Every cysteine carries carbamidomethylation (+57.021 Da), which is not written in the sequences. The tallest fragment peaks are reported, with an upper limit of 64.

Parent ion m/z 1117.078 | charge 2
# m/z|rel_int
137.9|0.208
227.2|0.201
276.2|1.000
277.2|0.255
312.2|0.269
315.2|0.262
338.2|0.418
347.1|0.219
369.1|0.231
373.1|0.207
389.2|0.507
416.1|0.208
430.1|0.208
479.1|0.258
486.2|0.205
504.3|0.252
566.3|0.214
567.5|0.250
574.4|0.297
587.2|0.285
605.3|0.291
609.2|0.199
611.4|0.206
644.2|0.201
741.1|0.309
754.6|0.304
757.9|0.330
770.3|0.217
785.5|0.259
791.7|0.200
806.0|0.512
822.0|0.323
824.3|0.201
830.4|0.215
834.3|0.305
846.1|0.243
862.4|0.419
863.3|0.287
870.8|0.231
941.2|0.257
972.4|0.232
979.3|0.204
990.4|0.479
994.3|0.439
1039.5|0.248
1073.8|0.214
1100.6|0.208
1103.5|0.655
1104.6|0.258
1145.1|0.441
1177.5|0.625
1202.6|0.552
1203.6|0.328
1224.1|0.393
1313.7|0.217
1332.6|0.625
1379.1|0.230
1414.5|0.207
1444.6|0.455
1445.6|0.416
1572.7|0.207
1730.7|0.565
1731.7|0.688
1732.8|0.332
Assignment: FQAGVGTQLEVIQQETDLTR
Chance of being right: 0.99
Modifications: none
Chemical formula: C96H157N27O34
Backbone bonds with an ion: 12 of 19
Protein match: Outer membrane efflux protein (Tery_4505, Q10W83)
Protein's organism: Trichodesmium erythraeum
Neutral mass: 2232.141 Da
Order taken from the database: F1-Q2, G4-V5, G6-T7, L9-E10, Q14-E15, L18-R20
Labelled peaks: 276.2 -> y2+ or b2+, 347.1 -> b3+, 389.2 -> y3+, 486.2 -> b5-NH3+ or y4-H2O+, 504.3 -> y4+, 587.2 -> y5-H2O+, 605.3 -> y5+, 644.2 -> b7-NH3+, 862.4 -> y7+, 863.3 -> y7+ 13C, 972.4 -> y8-H2O+, 979.3 -> y18++, 990.4 -> y8+, 1103.5 -> y9+, 1104.6 -> y9+ 13C, 1202.6 -> y10+, 1203.6 -> y10+ 13C, 1313.7 -> y11-H2O+, 1444.6 -> y12+, 1445.6 -> y12+ 13C, 1572.7 -> y13+, 1730.7 -> y15+, 1731.7 -> y15+ 13C

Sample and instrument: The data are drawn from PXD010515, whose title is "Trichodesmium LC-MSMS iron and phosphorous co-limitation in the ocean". The sample was prepared from Trichodesmium erythraeum IMS101. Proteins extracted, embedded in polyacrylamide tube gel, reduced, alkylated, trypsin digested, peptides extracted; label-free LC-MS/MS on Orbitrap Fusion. Sample conditions: strain: IMS101. The sample was digested using trypsin. Which instrument? Orbitrap Fusion. MS2 resolution: low (0.5 m/z tolerance).